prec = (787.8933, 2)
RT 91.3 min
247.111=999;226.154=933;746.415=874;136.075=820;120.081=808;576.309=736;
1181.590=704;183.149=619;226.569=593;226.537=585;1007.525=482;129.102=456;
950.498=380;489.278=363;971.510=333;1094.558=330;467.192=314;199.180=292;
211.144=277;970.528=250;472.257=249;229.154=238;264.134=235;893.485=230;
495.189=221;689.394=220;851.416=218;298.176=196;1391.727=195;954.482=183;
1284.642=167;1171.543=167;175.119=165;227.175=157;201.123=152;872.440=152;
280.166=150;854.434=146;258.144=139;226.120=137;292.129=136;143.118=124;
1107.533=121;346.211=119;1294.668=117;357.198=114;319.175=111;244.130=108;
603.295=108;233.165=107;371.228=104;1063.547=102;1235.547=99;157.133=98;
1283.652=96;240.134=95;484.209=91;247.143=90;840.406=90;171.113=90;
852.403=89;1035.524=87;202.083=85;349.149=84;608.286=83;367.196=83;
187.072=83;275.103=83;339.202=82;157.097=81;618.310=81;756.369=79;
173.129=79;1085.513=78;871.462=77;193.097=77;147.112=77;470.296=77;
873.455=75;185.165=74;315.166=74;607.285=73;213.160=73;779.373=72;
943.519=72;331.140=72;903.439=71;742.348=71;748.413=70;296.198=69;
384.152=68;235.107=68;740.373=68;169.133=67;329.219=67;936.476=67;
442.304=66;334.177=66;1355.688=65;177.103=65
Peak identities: 247.111 -> y(2) | 472.257 -> y(4) | 603.295 -> y(5) | 851.416 -> y(7) | 950.498 -> y(8) | 1283.652 -> y(11) | 292.129 -> b(2) | 349.149 -> b(3) | 357.198 -> y(3)-H2O | 275.103 -> b(2)-NH3 | 331.140 -> b(3)-H2O | 495.189 -> b(4)-NH3 | 607.285 -> b(5)-H2O | 954.482 -> b(8)-H2O | 1085.513 -> b(9)-H2O | 264.134 -> a(2) | 779.373 -> parent-NH3^2 | 334.177 -> int(GYL) | 384.152 -> int(YGY) | 120.081 -> immonium F | 136.075 -> immonium Y
Best match: QYGYLVTFMPKPM [firm, 99%]
Modified residues: none
Formula: C75H111N15O18S2
Mass error: +3.0 ppm
From protein: Glutamine synthetase, type I (Ferpe_1870, H9UEH6)
Residues: 240-252
Organism: Fervidobacterium pennivorans
Precursor neutral mass: 1573.772 Da
Stretches of unproven order: Q1-Y2, Y4-L5, T7-F8, P10-K11, P12-M13

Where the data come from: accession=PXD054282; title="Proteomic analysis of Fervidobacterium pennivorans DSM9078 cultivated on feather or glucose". The biological material was derived from Fervidobacterium pennivorans DSM 9078. Experimental condition: strain: DSM 9078; genome: CP003260. The peptides come from proteins digested with trypsin. Mass spectrometer used: Orbitrap Exploris 480.